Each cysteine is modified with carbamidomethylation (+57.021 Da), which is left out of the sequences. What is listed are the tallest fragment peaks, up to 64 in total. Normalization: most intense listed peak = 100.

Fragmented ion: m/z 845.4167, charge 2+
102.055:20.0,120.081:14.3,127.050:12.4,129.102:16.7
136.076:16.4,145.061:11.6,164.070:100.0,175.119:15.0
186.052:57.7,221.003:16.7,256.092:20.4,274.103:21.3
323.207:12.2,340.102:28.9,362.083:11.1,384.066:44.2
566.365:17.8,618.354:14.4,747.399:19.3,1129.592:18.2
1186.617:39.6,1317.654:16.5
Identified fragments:
175.119	y1
618.354	y6
747.399	y7
1129.592	y10
1186.617	y11
1317.654	y12
145.061	b2
274.103	b3
127.050	b2-H2O
256.092	b3-H2O
102.055	immonium E
First choice: GSEVMGPWVEGSVVTR, 0.99
Formula: C73H116N20O24S
Monoisotopic mass: 1688.8192 Da
Error: -0.2 ppm
Intensity explained: 38%
Bond coverage: 8 of 15
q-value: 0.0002
Measured neutral mass: 1688.819 Da
Order taken from the database: G1-S2, P7-V9, G11-T15

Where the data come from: Sample origin: Rattus norvegicus. The protein sample was treated with trypsin for digestion.